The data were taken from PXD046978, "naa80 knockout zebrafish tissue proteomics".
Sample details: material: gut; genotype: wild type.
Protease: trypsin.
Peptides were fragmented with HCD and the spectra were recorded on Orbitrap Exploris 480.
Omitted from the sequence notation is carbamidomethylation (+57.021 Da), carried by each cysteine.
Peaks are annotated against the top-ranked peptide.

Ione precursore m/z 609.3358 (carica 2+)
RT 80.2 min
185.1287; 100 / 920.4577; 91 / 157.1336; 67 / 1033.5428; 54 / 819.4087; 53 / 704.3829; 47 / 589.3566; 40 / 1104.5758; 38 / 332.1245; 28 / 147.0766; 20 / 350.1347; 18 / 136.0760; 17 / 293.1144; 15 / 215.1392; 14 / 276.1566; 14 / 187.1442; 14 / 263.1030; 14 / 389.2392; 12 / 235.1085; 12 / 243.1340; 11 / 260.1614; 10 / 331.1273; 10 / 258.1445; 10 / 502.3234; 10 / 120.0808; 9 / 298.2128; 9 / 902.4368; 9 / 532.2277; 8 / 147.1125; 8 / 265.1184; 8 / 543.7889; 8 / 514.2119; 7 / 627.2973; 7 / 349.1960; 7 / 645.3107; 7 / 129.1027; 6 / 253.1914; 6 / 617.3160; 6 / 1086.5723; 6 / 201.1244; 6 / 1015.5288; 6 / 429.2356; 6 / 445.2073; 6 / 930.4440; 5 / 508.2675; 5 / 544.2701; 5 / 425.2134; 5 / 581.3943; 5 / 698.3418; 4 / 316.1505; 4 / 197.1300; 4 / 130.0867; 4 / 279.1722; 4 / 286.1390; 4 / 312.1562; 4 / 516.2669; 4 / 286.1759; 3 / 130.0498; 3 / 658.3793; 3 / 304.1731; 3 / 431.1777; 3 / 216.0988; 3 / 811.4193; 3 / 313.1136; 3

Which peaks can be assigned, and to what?
185.1287 (b2), 920.4577 (y8), 157.1336 (a2), 1033.5428 (y9), 819.4087 (y7), 704.3829 (y6), 589.3566 (y5), 1104.5758 (y10), 215.1392 (internal-LT), 276.1566 (y2), 187.1442 (internal-LT-28), 389.2392 (y3), 243.1340 (internal-IE), 258.1445 (y2-18), 502.3234 (y4), 298.2128 (b3), 147.1125 (y1), 543.7889 (y10-18^2), 129.1027 (y1-18), 1086.5723 (y10-18), 201.1244 (internal-SL), 1015.5288 (y9-18), 429.2356 (internal-N(deam)SLI), 508.2675 (y9-18^2), 698.3418 (b7-18), 316.1505 (internal-N(deam)SL), 197.1300 (internal-LT-18), 130.0867 (y1-17), 286.1759 (y5-18^2), 431.1777 (internal-DN(deam)SL), 811.4193 (b8-18)

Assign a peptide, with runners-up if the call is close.
1) IALTDN(deam)SLIEK	very strong

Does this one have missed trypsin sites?
Zero.

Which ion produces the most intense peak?
Peak m/z 185.1287 -> b2: the first 2 residues (IA), charge 1+.